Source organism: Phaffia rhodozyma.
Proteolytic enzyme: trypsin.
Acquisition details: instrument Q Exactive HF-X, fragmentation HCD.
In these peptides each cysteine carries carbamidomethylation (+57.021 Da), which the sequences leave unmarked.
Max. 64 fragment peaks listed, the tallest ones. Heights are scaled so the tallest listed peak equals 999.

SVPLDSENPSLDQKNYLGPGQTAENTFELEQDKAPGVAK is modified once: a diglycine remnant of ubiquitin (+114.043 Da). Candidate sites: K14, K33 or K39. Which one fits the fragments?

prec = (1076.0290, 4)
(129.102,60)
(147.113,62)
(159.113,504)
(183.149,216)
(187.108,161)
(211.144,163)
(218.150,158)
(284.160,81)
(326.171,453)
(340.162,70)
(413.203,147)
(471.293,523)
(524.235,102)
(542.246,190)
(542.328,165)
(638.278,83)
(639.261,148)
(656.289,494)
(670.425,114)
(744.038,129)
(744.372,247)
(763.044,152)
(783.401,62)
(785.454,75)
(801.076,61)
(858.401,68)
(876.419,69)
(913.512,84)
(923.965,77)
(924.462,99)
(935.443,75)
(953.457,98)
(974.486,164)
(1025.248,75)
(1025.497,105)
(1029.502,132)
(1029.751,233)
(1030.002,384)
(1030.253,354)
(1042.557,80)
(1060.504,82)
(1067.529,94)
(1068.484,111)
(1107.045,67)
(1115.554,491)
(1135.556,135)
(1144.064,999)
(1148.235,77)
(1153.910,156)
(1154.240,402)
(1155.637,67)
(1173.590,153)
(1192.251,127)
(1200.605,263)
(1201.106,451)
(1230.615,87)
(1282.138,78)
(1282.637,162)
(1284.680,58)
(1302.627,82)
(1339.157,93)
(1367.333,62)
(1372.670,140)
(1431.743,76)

The site of modification is K14; the peptide is SVPLDSENPSLDQK[GG]NYLGPGQTAENTFELEQDKAPGVAK. What is seen for y18²⁺ at 974.486, y22²⁺ at 1144.064 and y23²⁺ at 1200.605 fits K14 and does not fit K33. y5 at 471.293, y22²⁺ at 1144.064 and y23²⁺ at 1200.605 can be matched with the modification on K14, but not with it on K39.

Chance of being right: 99%
Peak labels: y1 at 147.113, y2 at 218.150, y3²⁺ at 159.113, y5 at 471.293, y6 at 542.328, y7 at 670.425, y8 at 785.454, y9 at 913.512, y10 at 1042.557, y11 at 1155.637, y12 at 1284.680, y13 at 1431.743, y17²⁺ at 923.965, y18²⁺ at 974.486, y21²⁺ at 1115.554, y21³⁺ at 744.038, y22²⁺ at 1144.064, y22³⁺ at 763.044, y23²⁺ at 1200.605, y24²⁺ at 1282.138, y25²⁺ at 1339.157, y31³⁺ at 1153.910, b2 at 187.108, b3 at 284.160, y1-H2O at 129.102, y19-H2O²⁺ at 1029.502, y19-NH3²⁺ at 1030.002, y21-NH3²⁺ at 1107.045, y22-NH3²⁺ at 1135.556, PL-CO internal at 183.149, PL internal at 211.144, PLD internal at 326.171, GPGQ internal at 340.162, PLDS internal at 413.203, PLDSE internal at 542.246, PLDSEN internal at 656.289, PSLDQK[GG] internal at 783.401, y21³⁺ M+1 at 744.372, y17²⁺ M+1 at 924.462, y31³⁺ M+1 at 1154.240, y23²⁺ M+1 at 1201.106, y24²⁺ M+1 at 1282.637